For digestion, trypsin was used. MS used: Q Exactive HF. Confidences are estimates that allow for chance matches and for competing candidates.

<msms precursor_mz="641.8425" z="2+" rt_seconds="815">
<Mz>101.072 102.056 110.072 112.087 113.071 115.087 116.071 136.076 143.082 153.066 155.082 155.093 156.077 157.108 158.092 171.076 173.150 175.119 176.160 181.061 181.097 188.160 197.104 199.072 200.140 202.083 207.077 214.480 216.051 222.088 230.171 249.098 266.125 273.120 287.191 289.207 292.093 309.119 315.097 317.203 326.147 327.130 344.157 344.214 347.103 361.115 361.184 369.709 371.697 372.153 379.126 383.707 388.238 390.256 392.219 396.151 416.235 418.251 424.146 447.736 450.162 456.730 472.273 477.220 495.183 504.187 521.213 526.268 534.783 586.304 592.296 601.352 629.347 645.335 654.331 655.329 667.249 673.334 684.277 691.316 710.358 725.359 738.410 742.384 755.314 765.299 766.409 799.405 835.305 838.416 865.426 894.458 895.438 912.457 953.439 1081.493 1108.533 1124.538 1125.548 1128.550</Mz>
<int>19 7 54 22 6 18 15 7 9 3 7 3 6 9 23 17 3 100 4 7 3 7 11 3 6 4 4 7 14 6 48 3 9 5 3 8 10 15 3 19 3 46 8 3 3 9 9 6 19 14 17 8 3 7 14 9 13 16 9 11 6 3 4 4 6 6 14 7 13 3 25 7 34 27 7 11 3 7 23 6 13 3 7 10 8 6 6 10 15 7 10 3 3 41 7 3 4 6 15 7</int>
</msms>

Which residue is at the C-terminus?
Arginine [R].

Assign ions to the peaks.
175.119 is y1 +R | 654.331 is y5 | 865.426 is y7 +PN | 317.203 is b1 +(tmt)-S | 418.251 is b2 +T | 629.347 is b4 +PN | 766.409 is b5 +H | 383.707 is b5^2+ | 894.458 is b6 +Q | 447.736 is b6^2+ | 157.108 is y1-18 | 158.092 is y1-17 | 273.120 is y2-17 | 289.207 is a1 | 390.256 is a2 | 601.352 is a4 | 738.410 is a5 | 477.220 is int PNHQ | 691.316 is int PNHQVD | 101.072 is Imm-Q | 110.072 is Imm-H | 112.087 is Imm-R-17 | 230.171 is whole tag

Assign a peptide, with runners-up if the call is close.
  (tmt)-STPNHQVDR (confidence 98%)

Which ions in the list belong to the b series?
b1, b2, b4, b5 and b6.

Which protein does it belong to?
Epidermal growth factor receptor kinase substrate 8 (Eps8, Q08509), residues 514 to 522.

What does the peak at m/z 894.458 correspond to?
mz=894.458; ion=b6; description=the first 6 residues (STPNHQ), charge 1+

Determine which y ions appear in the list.
y1, y5 and y7.